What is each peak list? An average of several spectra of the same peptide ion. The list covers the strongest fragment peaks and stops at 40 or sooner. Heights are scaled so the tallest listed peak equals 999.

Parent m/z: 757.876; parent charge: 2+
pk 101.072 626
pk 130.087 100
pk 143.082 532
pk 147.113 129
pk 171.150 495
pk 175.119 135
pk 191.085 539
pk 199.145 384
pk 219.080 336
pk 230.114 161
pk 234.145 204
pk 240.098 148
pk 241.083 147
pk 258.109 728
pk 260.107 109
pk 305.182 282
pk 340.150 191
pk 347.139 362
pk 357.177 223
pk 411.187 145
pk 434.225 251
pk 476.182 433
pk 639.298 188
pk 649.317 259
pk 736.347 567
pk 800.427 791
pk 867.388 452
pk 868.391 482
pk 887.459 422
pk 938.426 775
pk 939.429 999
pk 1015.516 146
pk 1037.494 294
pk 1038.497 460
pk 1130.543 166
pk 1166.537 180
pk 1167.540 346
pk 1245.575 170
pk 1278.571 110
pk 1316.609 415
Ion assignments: y1 = 175.119, y7 = 800.427, y8 = 887.459, y9 = 1015.516, y10 = 1130.543, y11 = 1245.575, y12 = 1316.609, b2 = 199.145, a2 = 171.150, imm Q = 101.072
Putative peptide: VVADDQSPAEQSLR
Match probability: 0.99
Not ruled out: nothing close
Mods: none
Monoisotopic mass: 1513.7372 Da
Backbone bonds with an ion: 7 of 13

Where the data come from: Sample species: Escherichia coli. Ion dissociation was performed by HCD.